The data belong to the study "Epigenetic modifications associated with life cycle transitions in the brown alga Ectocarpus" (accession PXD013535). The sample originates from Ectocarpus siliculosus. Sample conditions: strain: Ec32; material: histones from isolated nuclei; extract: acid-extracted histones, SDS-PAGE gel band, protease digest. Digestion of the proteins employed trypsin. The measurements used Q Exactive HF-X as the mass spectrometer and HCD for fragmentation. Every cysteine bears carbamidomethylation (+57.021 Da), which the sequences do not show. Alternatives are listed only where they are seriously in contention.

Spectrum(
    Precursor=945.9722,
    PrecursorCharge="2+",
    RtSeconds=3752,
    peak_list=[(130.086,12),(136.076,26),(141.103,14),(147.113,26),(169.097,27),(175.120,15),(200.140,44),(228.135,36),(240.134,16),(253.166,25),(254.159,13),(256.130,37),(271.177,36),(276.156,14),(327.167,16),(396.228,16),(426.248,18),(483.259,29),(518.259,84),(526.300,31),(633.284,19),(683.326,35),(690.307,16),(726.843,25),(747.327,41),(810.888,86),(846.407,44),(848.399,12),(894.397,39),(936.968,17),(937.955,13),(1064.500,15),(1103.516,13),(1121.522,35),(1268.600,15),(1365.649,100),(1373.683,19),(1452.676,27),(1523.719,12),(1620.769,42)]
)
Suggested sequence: AKAPASPFGGLFGGN[Deamidated]GGGAEK
Reliability: high, 99%
Modified residues: deamidation on N15; Formula: C84H127N23O27; Explained intensity: 88%; Species: Ectocarpus siliculosus; Precursor neutral mass: 1889.930 Da; Order not fixed by the main ion series: A1-K2, G10-L11, G16-A19
Peaks accounted for:
m/z 147.113: y_1
m/z 276.156: y_2
m/z 518.259: y_6
m/z 633.284: y_7
m/z 690.307: y_8
m/z 747.327: y_9
m/z 894.397: y_10
m/z 1064.500: y_12
m/z 1121.522: y_13
m/z 1268.600: y_14
m/z 1365.649: y_15
m/z 683.326: y_15 2+
m/z 1452.676: y_16
m/z 726.843: y_16 2+
m/z 1523.719: y_17
m/z 1620.769: y_18
m/z 810.888: y_18 2+
m/z 846.407: y_19 2+
m/z 200.140: b_2
m/z 271.177: b_3
m/z 526.300: b_6
m/z 1373.683: b_15
m/z 130.086: y_1-NH3
m/z 1103.516: y_13-H2O
m/z 253.166: b_3-H2O
m/z 936.968: parent-H2O 2+
m/z 141.103: int AP-CO
m/z 169.097: int AP
m/z 228.135: int GGL
m/z 240.134: int APA
m/z 256.130: int PAS
m/z 327.167: int APAS